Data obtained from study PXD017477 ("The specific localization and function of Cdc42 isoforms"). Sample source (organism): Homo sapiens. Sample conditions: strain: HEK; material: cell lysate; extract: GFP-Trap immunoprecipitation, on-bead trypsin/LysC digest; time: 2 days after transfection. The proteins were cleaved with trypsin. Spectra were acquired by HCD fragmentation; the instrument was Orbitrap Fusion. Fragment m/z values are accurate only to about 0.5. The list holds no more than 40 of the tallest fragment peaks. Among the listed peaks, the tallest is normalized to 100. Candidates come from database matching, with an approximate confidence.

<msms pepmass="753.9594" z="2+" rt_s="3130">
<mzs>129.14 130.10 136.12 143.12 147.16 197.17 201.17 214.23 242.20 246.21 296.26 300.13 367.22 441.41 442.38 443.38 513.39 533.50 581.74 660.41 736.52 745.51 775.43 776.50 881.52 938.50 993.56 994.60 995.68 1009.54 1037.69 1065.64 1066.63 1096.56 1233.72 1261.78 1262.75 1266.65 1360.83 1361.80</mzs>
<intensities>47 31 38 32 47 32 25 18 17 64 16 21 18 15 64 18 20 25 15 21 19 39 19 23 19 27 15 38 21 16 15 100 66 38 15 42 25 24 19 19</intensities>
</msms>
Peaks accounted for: y1 at 147.16, y2 at 246.21, y4 at 442.38, y5 at 513.39, b3 at 300.13, b8 at 881.52, b8²⁺ at 441.41, b9 at 994.60, b10 at 1065.64, b10²⁺ at 533.50, b12 at 1261.78, b13 at 1360.83, y1-H2O at 129.14, a10 at 1037.69, y4 13C at 443.38, b9 13C at 995.68, b10 13C at 1066.63, b12 13C at 1262.75, b13 13C at 1361.80
Best hit: GQNALRQILAPVVK, very high, 99%
Chemical formula: C67H119N21O18
Calculated mass: 1505.9042 Da
Mass error: +0.0 ppm
Matched intensity: 58%
Backbone bonds with an ion: 6 of 13
From protein: Ras GTPase-activating-like protein IQGAP1 (IQGAP1, P46940)
Observed mass: 1505.904 Da
Order not shown by the fragments: G1-N3, A4-I8, P11-V12